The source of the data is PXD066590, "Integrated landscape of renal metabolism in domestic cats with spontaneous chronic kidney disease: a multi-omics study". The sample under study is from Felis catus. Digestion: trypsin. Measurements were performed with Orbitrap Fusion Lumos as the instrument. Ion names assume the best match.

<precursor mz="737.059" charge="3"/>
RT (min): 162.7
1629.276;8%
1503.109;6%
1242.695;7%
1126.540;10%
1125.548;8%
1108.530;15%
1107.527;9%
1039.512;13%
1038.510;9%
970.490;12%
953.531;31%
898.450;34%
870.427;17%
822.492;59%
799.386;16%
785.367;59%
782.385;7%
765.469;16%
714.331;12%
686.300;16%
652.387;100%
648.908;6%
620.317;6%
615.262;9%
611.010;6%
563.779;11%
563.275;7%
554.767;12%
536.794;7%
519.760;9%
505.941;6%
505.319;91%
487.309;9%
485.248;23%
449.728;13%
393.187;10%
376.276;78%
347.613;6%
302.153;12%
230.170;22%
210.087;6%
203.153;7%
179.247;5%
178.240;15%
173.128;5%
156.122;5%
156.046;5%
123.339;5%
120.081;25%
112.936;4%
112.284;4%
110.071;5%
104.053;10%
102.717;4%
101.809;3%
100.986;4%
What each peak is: 104.053 is imm M, 120.081 is imm F, 230.170 is whole tag, 302.153 is internal-LMG, 376.276 is y1+, 487.309 is y2-H2O+, 505.319 is y2+, 615.262 is internal-PSTEAE, 652.387 is y3+, 714.331 is b7+, 765.469 is y4+, 785.367 is b8+, 822.492 is y5+, 898.450 is b9+, 953.531 is y6+, 1038.510 is b11-H2O+, 1125.548 is b12-H2O+
Rank 1: VPSTEAEALASSLMGLFEK(+229.16) (very high, 99%)
Mods: a TMT 6/10/11-plex tag on K19 | Calculated monoisotopic mass: 2208.1551 Da | Explained intensity: 64% | Bonds covered: 9 of 18 | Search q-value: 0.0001 | Species: Felis catus | Precursor neutral mass: 2208.155 Da